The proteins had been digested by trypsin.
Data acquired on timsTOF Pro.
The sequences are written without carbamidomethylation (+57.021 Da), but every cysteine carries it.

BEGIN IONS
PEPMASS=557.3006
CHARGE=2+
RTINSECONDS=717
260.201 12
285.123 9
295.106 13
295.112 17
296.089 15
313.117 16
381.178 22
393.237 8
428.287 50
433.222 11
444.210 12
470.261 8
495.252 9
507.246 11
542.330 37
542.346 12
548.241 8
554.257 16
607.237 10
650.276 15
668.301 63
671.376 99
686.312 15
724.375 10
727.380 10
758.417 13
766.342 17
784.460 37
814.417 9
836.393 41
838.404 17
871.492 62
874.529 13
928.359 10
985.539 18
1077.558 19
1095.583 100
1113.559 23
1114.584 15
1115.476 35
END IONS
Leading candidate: QNSLENPAIK (0.99)
Chemical formula: C47H80N14O17
Calculated mass: 1112.5826 Da
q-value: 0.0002
From protein: Kelch domain-containing protein, putative (PBANKA_1429200, A0A509AS09)
Measured neutral mass: 1112.587 Da
Labelled peaks: y2 = 260.201, b3-NH3 = 313.117, y4 = 428.287, internal-NSLE = 444.210, y5 = 542.330, b5-H2O = 554.257, b6-H2O = 668.301, y6 = 671.376, b6 = 686.312, b7-NH3 = 766.342, y7 = 784.460, b8-H2O = 836.393, y8 = 871.492, y9 = 985.539